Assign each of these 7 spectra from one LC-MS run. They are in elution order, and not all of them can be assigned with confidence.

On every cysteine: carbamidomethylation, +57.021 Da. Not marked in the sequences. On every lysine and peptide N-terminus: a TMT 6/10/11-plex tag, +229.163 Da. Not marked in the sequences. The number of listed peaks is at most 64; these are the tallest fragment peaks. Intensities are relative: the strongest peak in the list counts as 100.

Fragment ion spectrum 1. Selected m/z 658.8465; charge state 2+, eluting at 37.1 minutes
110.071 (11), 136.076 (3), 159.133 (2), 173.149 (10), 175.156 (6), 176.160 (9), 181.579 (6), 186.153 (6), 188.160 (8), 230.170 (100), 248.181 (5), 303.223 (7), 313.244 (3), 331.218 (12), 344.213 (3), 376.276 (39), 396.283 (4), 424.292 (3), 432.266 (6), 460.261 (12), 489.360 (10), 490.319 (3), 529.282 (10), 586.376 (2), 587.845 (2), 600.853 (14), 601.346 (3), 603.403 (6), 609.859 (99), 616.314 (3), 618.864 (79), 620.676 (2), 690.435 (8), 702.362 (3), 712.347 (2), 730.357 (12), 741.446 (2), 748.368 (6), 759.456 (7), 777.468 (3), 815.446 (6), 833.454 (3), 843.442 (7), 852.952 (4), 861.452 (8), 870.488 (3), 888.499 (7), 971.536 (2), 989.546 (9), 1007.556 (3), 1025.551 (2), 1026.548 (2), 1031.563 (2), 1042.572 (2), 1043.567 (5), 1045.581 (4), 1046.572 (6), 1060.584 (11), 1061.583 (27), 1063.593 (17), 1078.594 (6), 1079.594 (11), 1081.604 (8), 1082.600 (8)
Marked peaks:
* 376.28 = y_1 +K
* 489.36 = y_2 +I
* 603.40 = y_3 +N
* 690.44 = y_4 +S
* 331.22 = b_1 +T
* 460.26 = b_2 +E
* 586.38 = y_3-NH3
* 759.46 = y_5-H3PO4
* 888.50 = y_6-H3PO4
* 529.28 = b_3-H3PO4
* 616.31 = b_4-H3PO4
* 730.36 = b_5-H3PO4
* 843.44 = b_6-H3PO4
* 303.22 = a_1
* 432.27 = a_2
* 609.86 = precursor-H3PO4 2+
* 230.17 = whole tag
Peptide: TES(ph)SNIK
Conf.: 95%
Other candidates: none

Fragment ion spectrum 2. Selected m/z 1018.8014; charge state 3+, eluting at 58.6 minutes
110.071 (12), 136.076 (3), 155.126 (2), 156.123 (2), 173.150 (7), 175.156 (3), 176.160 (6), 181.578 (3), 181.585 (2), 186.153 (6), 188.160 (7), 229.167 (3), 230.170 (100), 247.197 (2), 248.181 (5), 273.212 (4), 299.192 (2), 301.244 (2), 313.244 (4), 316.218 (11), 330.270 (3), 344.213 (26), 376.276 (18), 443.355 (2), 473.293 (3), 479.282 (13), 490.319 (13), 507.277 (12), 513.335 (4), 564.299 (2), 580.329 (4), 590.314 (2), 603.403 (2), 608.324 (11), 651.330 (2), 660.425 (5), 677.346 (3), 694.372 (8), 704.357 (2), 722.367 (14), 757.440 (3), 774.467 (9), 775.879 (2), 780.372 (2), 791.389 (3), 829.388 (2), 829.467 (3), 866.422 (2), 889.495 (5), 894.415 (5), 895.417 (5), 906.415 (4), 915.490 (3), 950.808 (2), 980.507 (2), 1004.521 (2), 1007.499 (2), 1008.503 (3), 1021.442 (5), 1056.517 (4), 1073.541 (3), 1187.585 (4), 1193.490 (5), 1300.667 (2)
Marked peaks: nothing assigned
Peptide: no reliable match

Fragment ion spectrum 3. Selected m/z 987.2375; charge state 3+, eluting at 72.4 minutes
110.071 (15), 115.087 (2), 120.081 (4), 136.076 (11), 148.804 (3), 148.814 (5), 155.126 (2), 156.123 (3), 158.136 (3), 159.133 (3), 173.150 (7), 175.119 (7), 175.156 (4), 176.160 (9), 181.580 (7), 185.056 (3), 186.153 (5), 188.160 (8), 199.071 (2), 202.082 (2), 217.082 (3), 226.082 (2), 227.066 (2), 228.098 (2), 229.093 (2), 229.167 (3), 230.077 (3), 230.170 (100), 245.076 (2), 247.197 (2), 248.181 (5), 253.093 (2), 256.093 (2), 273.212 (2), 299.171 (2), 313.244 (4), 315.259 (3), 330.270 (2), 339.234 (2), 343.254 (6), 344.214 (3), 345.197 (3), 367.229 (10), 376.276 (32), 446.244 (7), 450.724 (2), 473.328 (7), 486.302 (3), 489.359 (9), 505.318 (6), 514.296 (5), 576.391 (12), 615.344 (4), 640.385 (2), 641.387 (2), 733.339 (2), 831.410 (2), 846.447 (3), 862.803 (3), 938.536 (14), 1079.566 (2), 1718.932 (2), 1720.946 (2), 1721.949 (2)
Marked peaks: nothing assigned
Peptide: no confident match

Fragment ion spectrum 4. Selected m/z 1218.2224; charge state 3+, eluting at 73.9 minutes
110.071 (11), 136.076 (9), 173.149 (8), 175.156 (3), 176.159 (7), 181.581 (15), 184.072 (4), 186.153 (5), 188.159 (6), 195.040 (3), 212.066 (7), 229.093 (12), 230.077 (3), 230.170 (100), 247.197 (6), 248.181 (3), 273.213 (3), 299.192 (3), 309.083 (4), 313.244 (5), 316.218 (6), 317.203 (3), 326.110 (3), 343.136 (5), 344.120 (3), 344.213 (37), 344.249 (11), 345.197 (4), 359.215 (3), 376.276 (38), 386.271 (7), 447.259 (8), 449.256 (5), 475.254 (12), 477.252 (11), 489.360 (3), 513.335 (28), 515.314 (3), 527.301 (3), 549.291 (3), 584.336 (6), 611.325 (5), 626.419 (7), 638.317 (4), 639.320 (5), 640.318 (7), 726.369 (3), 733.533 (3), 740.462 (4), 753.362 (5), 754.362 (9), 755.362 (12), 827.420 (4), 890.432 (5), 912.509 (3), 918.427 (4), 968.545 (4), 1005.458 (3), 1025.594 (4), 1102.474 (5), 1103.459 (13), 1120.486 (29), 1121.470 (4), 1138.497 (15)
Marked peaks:
* 376.28 = y_1 +K
* 513.34 = y_2 +H
* 626.42 = y_3 +I
* 344.21 = b_1 +N
* 475.25 = b_2 +M
* 638.32 = b_3 +Y
* 316.22 = a_1
* 447.26 = a_2
* 110.07 = Imm-H
* 136.08 = Imm-Y
* 230.17 = whole tag
Peptide: NMYNLEHNHFHHNLY(ph)NS(ph)NNIMIHK
Conf.: 65%
Other candidates: none

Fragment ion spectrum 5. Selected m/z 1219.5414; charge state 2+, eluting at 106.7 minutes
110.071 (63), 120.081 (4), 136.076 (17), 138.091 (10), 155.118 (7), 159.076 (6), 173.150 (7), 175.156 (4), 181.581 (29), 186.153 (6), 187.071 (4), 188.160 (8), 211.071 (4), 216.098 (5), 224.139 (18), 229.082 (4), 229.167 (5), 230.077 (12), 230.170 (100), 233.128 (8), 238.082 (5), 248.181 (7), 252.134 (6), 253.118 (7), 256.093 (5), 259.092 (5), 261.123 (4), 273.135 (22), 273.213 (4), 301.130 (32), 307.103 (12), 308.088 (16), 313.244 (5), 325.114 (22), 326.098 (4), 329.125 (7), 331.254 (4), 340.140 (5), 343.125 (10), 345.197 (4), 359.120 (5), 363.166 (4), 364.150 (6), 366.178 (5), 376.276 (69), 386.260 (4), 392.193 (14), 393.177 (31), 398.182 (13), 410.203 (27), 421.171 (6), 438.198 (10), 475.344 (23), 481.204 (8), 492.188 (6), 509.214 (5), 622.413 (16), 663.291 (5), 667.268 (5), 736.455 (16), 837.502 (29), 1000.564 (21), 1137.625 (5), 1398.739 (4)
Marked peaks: nothing assigned
Peptide: unassigned

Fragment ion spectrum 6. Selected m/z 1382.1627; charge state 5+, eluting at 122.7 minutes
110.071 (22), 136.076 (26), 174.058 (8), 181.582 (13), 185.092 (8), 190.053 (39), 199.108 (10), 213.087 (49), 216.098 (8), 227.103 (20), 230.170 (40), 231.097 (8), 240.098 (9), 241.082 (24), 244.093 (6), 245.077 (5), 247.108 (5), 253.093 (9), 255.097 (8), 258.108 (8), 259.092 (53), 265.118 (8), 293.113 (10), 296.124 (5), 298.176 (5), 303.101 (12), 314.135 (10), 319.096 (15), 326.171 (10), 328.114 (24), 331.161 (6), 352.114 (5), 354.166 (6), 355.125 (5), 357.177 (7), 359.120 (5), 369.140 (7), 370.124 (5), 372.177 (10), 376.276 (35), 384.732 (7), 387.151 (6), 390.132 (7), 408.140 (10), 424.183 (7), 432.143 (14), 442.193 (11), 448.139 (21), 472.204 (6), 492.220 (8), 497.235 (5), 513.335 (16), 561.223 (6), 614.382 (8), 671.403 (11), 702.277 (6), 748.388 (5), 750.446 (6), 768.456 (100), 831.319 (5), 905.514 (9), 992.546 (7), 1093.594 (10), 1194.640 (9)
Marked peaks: nothing assigned
Peptide: no peptide assigned

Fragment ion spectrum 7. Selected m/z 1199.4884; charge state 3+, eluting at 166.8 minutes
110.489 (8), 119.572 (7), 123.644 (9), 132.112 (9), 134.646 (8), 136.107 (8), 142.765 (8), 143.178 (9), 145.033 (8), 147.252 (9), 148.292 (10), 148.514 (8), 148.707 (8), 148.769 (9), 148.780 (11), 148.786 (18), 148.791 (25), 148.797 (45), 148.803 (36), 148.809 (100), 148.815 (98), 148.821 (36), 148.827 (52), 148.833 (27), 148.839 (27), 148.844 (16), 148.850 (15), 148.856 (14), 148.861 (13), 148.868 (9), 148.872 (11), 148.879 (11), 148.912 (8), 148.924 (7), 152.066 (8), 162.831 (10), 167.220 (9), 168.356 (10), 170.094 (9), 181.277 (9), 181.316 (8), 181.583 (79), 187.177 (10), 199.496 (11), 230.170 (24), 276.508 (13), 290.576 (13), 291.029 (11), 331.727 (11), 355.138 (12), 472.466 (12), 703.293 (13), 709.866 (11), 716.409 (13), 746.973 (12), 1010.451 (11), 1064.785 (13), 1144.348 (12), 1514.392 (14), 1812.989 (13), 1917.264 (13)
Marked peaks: nothing assigned
Peptide: none found

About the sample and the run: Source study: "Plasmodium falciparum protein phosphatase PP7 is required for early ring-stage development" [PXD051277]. Material from Plasmodium falciparum 3D7 was analysed. Conditions of this sample: strain: 3D7 DiCre PP7-HA:loxP; material: schizonts (saponin-lysed parasite pellet); medium: RPMI 1640 with Albumax II in human erythrocytes; extract: SMOAC phosphopeptide enrichment, basic reversed-phase fractionation; tmt channels: vehicle (DMSO) vs rapamycin-induced PP7 disruption, 5 each; fraction: fraction 4. Digestion of the proteins employed trypsin. Instrument: Orbitrap Eclipse, HCD.